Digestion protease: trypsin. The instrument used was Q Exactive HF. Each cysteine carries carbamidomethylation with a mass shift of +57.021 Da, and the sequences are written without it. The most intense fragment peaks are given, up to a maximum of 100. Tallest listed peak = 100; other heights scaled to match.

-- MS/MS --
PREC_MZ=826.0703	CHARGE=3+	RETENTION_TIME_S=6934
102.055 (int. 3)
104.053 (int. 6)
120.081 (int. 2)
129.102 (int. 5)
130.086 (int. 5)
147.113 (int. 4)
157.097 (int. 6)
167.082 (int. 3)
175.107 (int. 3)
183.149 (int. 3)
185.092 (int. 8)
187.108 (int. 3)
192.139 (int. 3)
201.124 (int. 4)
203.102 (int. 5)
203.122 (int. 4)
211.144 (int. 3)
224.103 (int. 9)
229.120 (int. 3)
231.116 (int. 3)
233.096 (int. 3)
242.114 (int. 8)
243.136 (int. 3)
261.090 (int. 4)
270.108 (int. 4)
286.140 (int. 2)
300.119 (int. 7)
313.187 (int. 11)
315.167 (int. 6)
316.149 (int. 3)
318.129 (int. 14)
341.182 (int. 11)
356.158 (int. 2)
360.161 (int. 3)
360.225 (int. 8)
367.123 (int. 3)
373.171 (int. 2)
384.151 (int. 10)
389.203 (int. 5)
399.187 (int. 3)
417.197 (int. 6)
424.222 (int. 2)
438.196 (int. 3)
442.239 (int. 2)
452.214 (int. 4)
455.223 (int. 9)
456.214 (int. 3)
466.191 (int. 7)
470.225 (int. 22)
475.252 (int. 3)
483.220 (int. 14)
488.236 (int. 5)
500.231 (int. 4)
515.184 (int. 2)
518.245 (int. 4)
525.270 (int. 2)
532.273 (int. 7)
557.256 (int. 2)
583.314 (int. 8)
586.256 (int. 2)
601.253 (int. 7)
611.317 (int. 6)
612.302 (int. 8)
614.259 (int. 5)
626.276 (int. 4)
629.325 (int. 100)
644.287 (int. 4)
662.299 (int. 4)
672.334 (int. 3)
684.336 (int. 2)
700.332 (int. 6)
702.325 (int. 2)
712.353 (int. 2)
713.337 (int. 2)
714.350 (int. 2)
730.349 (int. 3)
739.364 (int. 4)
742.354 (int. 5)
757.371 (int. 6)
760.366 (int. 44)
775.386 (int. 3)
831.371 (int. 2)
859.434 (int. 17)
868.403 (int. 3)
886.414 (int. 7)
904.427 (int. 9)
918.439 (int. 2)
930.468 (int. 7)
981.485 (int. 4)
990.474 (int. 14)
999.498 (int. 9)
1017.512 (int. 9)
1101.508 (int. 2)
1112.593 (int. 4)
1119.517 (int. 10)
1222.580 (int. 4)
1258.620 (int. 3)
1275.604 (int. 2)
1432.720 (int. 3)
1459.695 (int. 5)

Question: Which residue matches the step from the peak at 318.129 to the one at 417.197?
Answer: The interval measures 99.068 and matches valine (V), residue mass 99.068.

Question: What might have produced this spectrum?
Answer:
1. TTDVTGSIELPSGVEMVMPGDNVK	near certain

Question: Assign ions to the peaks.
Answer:
102.055: E immonium
104.053: M immonium
129.102: y1-H2O+
130.086: y1-NH3+
147.113: y1+
157.097: internal GV
175.107: a2+
183.149: internal LP-CO
185.092: b2-H2O+
201.124: internal VT
203.102: b2+
203.122: internal MV-CO
211.144: internal LP
224.103: internal PSG-H2O
229.120: internal VE
231.116: internal MV
233.096: internal EM-CO
242.114: internal PSG
243.136: internal IE
261.090: internal EM
270.108: internal PGD
286.140: internal GVE
300.119: b3-H2O+
315.167: y6++
316.149: internal TDV
318.129: b3+
341.182: internal PSGV
360.161: internal VEM
360.225: y3+
373.171: internal DVTG
384.151: internal PGDN
389.203: a4+
399.187: b4-H2O+
417.197: b4+
470.225: internal PSGVE
475.252: y4+
483.220: internal PGDNV
500.231: b5-H2O+
518.245: b5+
532.273: y5+
557.256: b6-H2O+
611.317: y6-H2O+
612.302: y6-NH3+
629.325: y6+
644.287: b7-H2O+
662.299: b7+
730.349: y14++
742.354: y7-H2O+
757.371: b8-H2O+
760.366: y7+
775.386: b8+
859.434: y8+
886.414: b9-H2O+
904.427: b9+
990.474: y9+
999.498: b10-H2O+
1017.512: b10+
1101.508: y10-H2O+
1119.517: y10+
1258.620: b13+
1275.604: y12+
1459.695: y14+

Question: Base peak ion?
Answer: The ion y6+ accounts for m/z 629.325: the last 6 residues (PGDNVK), charge 1+.

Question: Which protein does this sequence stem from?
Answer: Elongation factor Tu (tuf, A0AAI8QHM7), residues 340 to 363.

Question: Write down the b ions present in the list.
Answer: b2, b3, b4, b5, b7, b8, b9, b10 and b13.